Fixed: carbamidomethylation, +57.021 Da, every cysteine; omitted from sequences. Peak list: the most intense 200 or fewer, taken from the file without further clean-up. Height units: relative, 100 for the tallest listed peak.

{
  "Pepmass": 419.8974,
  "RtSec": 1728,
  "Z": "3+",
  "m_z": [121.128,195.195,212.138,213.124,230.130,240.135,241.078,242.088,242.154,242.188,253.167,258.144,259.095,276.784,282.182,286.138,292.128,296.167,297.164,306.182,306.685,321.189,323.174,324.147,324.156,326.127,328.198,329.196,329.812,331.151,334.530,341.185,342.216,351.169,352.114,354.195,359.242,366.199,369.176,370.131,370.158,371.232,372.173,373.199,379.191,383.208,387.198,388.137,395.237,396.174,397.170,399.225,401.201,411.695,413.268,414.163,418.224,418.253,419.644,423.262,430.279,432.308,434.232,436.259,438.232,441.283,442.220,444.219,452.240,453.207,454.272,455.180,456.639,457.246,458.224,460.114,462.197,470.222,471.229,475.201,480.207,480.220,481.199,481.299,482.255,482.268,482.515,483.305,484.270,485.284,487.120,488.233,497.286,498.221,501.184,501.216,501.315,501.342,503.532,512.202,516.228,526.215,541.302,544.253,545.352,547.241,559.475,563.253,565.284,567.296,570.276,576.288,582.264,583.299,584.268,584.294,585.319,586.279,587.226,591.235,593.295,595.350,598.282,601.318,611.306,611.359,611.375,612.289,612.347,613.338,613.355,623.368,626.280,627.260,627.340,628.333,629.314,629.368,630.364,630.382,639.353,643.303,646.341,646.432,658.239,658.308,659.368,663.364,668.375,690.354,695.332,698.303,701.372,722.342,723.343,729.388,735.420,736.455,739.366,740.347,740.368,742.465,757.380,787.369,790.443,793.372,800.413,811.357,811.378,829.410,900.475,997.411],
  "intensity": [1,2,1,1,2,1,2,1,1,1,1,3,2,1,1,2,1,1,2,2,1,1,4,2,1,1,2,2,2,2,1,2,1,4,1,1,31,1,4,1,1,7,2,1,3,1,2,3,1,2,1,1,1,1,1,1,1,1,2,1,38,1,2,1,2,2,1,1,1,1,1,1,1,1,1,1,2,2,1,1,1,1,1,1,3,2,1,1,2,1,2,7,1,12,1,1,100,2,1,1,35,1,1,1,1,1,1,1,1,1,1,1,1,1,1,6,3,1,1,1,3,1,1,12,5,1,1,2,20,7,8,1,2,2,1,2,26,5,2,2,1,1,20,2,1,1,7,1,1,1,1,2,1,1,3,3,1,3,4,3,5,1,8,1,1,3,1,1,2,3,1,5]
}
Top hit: KEEELQAALAR (very high, 98%)
Formula: C53H92N16O19; Error: -1.7 ppm; Share of listed intensity explained: 57%; Bond coverage: 7 of 10
Peak labels: 359.242 [y3 +LAR] | 430.279 [y4 +A] | 501.315 [y5 +A] | 629.368 [y6 +Q] | 742.465 [y7 +L] | 436.259 [y8++ +E] | 258.144 [b2 +KE] | 516.228 [b4 +EE] | 629.314 [b5 +L] | 757.380 [b6 +Q] | 379.191 [b6++] | 342.216 [y3-NH3] | 612.347 [y6-NH3] | 240.135 [b2-H2O] | 369.176 [b3-H2O] | 370.158 [b3-NH3] | 498.221 [b4-H2O] | 611.306 [b5-H2O] | 612.289 [b5-NH3] | 739.366 [b6-H2O] | 740.347 [b6-NH3] | 811.378 [b7-NH3] | 488.233 [a4] | 601.318 [a5] | 259.095 [internal-EE] | 388.137 [internal-EEE] | 501.216 [internal-EEEL] | 613.355 [y6-NH3 isotope]

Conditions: The sample was obtained from Homo sapiens. Conditions of this sample: strain: FreeStyle 293-F; material: cells; treatment: glucagon (1-29); dose: 1 µM; time: 10 min. The peptides come from proteins digested with trypsin.